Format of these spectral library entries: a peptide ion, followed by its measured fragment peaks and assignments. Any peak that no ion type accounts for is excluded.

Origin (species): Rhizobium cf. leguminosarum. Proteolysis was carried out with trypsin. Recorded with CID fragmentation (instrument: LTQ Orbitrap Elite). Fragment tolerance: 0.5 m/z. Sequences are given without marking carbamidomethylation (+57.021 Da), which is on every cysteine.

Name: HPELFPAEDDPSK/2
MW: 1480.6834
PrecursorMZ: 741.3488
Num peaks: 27
234.91 6 b2
331.01 14 y3
446.04 5 y4
561.04 3 y5
606.17 2 b5-H2O
624.18 4 b5
625.27 2 b5+i
672.74 23 y12(2+)
732.29 100 p-H2O(2+)
858.27 8 y8
859.28 5 y8+i
903.32 2 b8-H2O
921.36 2 b8
1005.37 6 y9
1006.39 2 y9+i
1018.42 4 b9-H2O
1036.37 3 b9
1037.29 2 b9+i
1118.53 11 y10
1119.46 7 y10+i
1133.41 12 b10-H2O
1134.44 9 b10-H2O+i
1151.40 8 b10
1152.38 4 b10+i
1247.53 11 y11
1344.62 3 y12
1345.58 2 y12+i
Reliability: confident